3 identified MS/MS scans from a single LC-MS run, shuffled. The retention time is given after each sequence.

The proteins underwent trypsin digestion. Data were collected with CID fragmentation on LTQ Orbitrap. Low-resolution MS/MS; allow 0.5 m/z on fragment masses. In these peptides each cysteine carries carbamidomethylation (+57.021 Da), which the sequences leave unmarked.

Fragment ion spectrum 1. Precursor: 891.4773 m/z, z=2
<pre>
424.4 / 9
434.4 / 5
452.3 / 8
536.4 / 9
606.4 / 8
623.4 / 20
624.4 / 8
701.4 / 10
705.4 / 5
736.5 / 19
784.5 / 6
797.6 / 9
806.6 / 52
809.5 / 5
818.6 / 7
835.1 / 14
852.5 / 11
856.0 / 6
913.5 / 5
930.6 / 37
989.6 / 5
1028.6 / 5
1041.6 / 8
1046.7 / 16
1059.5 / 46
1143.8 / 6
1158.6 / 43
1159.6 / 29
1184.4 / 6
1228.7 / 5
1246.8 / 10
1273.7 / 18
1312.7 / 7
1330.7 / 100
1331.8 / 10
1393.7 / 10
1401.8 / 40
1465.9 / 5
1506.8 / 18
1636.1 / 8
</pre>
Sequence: LGPLAGDVEGHLSFLEK (confidence 0.99)
Assignments:
1330.7	y12
806.6	y15(2+)
1059.5	y9
1158.6	y10
1401.8	y13
930.6	y8
623.4	y5
736.5	y6
1273.7	y11
1506.8	b15
1046.7	b11
835.1	y16(2+)
852.5	b9
701.4	y13(2+)
1393.7	b14
1331.8	y12+i
1246.8	b13
536.4	y4
424.4	a5
797.6	y15-H2O(2+)
1636.1	b16
1041.6	y9-H2O
452.3	b5
624.4	b7
1312.7	y12-H2O
818.6	b16(2+)
705.4	b8-H2O
913.5	y8-NH3
1028.6	b11-H2O
1228.7	b13-H2O
434.4	b5-H2O
809.5	b16-H2O(2+)
tR = 31.1 min

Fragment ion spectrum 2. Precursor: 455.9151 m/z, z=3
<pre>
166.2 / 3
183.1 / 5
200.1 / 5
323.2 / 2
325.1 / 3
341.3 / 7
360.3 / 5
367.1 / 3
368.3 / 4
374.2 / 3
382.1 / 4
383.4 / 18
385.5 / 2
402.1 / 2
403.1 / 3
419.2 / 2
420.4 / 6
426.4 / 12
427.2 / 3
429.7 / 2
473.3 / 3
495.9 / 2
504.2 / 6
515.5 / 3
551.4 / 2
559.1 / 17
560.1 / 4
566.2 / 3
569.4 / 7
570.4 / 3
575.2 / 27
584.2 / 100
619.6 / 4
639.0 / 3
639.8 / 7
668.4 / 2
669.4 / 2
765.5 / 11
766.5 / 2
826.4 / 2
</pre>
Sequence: AQCLKPVIDHGK (confidence 0.99)
Assignments:
584.2	y10(2+)
575.2	y10-H2O(2+)
383.4	y7(2+)
426.4	y11-H2O(3+)
765.5	y7
569.4	y5
341.3	y3
360.3	b3
200.1	b2
473.3	b4
570.4	y5+i
766.5	y7+i
668.4	y6
551.4	y5-H2O
tR = 15.1 min

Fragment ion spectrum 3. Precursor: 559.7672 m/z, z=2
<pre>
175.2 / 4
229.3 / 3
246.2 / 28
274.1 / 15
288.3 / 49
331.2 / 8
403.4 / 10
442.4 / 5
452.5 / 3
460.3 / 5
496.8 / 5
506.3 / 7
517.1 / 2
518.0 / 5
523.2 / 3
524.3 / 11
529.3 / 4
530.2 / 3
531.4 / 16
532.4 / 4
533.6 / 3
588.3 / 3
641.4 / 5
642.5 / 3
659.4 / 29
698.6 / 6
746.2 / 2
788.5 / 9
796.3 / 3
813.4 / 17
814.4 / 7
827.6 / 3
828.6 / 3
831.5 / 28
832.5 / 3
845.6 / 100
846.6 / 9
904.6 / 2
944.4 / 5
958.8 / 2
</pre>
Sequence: CLGEQQDIR (confidence 0.99)
Assignments:
845.6	y7
288.3	y2
659.4	y5
831.5	b7
246.2	a2
813.4	b7-H2O
531.4	y4
274.1	b2
403.4	y3
788.5	y6
846.6	y7+i
331.2	b3
641.4	y5-H2O
944.4	b8
460.3	b4
442.4	b4-H2O
532.4	y4+i
175.2	y1
588.3	b5
828.6	y7-NH3
832.5	b7+i
827.6	y7-H2O
tR = 16.5 min